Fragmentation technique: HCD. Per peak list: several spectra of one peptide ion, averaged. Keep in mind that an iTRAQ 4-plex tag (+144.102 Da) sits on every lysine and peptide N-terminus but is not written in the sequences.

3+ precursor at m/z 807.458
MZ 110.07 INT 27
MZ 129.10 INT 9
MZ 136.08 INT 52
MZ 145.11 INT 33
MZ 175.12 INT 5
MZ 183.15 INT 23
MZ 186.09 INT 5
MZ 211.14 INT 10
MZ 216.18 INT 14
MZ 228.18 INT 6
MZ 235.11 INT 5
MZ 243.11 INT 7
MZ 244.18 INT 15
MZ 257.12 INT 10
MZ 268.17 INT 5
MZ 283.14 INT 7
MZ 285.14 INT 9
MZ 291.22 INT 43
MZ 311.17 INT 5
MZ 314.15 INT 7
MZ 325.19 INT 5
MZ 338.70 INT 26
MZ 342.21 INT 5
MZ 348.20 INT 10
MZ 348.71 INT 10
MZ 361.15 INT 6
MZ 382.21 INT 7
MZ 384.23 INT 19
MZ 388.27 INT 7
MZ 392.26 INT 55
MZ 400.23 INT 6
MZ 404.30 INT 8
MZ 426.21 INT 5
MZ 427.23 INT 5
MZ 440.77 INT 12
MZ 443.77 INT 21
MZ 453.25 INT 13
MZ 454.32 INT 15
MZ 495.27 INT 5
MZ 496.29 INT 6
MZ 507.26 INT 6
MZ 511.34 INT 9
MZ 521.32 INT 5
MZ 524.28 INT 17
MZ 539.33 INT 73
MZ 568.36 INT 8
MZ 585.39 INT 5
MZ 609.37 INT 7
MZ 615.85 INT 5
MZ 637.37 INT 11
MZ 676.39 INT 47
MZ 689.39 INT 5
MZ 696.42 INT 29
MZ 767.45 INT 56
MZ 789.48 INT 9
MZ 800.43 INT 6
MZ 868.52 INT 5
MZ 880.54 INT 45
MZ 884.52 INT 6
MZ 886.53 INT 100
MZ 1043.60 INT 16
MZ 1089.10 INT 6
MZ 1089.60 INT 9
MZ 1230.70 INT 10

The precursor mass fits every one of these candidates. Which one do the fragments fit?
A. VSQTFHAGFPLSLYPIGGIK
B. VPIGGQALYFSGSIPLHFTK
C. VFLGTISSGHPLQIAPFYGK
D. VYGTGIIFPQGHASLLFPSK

Candidate B.

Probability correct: 0.99
Assigned peaks: y_1 = 291.22 | y_2 = 392.26 | y_3 = 539.33 | y_4 = 676.39 | y_4(2+) = 338.70 | y_5 = 789.48 | y_6 = 886.53 | y_6(2+) = 443.77 | y_10 = 1230.70 | y_10(2+) = 615.85 | y_11(2+) = 689.39 | y_19(2+) = 1089.10 | b_1 = 244.18 | b_3 = 454.32 | b_4 = 511.34 | b_5 = 568.36 | b_6 = 696.42 | b_7 = 767.45 | b_8 = 880.54 | b_9 = 1043.60 | y_3-18 = 521.32 | y_6-18 = 868.52 | a_1 = 216.18 | int. PI-28 = 183.15 | int. GQ = 186.09 | int. PI = 211.14 | int. FS = 235.11 | int. GGQ = 243.11 | int. GQA = 257.12 | int. PIG = 268.17 | int. HF = 285.14 | int. GGQA = 314.15 | int. PIGG = 325.19 | int. PLH = 348.20 | int. PIGGQ = 453.25 | int. PLHF = 495.27 | int. PIGGQA = 524.28 | Imm-H = 110.07 | Imm-Y = 136.08 | whole tag = 145.11 | y_19(2+) iso1 = 1089.60